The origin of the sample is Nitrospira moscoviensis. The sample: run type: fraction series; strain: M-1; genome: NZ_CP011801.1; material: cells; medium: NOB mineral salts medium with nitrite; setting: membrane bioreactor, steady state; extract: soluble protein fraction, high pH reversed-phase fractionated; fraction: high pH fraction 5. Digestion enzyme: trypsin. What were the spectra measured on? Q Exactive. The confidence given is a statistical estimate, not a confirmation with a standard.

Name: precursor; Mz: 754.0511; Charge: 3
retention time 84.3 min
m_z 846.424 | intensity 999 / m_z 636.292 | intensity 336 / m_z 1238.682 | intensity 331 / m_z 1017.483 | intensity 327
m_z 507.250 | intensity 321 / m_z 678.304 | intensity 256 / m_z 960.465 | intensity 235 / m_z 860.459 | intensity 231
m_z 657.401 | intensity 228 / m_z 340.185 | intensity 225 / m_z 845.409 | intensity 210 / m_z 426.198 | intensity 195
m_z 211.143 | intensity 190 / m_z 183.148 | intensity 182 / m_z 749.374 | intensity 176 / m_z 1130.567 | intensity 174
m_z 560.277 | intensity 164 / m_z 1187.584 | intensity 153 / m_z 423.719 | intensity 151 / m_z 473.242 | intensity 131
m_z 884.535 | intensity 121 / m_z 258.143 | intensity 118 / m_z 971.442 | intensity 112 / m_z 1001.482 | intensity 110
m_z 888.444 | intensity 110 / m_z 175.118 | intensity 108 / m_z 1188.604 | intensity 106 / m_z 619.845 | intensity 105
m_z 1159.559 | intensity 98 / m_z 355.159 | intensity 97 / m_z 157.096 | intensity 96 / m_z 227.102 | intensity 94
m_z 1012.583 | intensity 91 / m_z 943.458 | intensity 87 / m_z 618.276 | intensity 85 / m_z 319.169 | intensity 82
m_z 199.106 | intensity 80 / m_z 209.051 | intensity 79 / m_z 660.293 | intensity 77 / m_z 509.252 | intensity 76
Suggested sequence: KDGTEFPLEIGLNPLETSSGR
Estimated confidence: very high
Modified residues: none
Elemental formula: C98H158N26O35
Precursor mass error: -3.0 ppm
Protein match: histidine kinase (NITMOv2_0173, A0A0K2G6N9)
Location: 380-400
Species: Nitrospira moscoviensis
Measured neutral mass: 2259.131 Da
Annotation: {"y1": 175.118, "internal-PL-CO": 183.148, "internal-PL": 211.143, "b2-NH3": 227.102, "y3": 319.169, "internal-PLE": 340.185, "y8^2+": 423.719, "y5": 507.250, "b9^2+": 509.252, "y6-H2O": 618.276, "y6": 636.292, "b6-H2O": 660.293, "b6": 678.304, "y7": 749.374, "y8": 846.424, "b8": 888.444, "y9": 960.465, "b9": 1017.483, "b10": 1130.567, "b11": 1187.584}